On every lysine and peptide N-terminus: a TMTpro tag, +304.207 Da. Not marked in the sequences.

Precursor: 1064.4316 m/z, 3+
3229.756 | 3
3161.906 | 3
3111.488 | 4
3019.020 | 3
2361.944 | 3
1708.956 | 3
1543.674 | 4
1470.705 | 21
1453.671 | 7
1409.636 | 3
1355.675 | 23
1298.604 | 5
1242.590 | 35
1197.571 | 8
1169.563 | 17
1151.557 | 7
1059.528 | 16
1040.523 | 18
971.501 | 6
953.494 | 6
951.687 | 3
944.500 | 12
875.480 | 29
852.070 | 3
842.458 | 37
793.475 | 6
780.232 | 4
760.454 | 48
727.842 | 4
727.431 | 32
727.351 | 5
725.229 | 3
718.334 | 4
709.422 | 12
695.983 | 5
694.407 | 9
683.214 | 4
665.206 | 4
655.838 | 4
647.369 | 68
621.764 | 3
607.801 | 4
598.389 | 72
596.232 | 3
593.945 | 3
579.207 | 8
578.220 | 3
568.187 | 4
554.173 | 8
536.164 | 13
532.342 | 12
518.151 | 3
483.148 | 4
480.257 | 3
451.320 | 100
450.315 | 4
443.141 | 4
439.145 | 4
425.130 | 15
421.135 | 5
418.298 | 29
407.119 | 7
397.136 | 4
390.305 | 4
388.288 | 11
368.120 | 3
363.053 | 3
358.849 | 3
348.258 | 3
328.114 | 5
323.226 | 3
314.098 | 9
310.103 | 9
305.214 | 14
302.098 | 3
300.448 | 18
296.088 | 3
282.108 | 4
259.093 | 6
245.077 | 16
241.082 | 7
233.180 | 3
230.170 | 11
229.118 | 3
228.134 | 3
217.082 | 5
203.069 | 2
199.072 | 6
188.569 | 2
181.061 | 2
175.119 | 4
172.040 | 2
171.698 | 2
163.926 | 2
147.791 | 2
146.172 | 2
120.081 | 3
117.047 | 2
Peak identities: 451.320 is y1 | 598.389 is y2 | 647.369 is b3 | 760.454 is b4 | 842.458 is y4 | 727.431 is y3 | 875.480 is b5 | 418.298 is b1 | 1040.523 is y6-H3PO4 | 1169.563 is y7-H3PO4 | 245.077 is int DE | 1059.528 is b7-H3PO4 | 305.214 is cleaved tag | 944.500 is b6-H3PO4 | 532.342 is b2 | 709.422 is y3-H2O | 241.082 is int EE-H2O | 259.093 is int EE | 971.501 is y5 | 953.494 is y5-H2O | 217.082 is int DE-CO | 1298.604 is y8-H3PO4 | 390.305 is a1 | 120.081 is Imm-F | 228.134 is int NL | 229.118 is int DL
Sequences that fit:
1. LNDLDS(ph)DS(ph)NLDEEES(ph)EDEFK, 98%
Modifications: phosphorylation on S6, phosphorylation on S8 and phosphorylation on S15
Elemental formula: C111[13C]14H196N25[15N]4O61P3
Theoretical neutral mass: 3190.2690 Da
Bonds covered: 10 of 19
Protein: Remodeling and spacing factor 1 (RSF1, Q96T23)

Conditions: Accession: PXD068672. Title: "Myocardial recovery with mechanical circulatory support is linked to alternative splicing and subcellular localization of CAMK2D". Organism(s): Homo sapiens. Recorded for this sample: material: left ventricular myocardium. Proteins were cut into peptides with trypsin. Acquisition was done on Q Exactive HF-X. Fragment m/z values are singly charged equivalents where a charge could be assigned, and as recorded otherwise.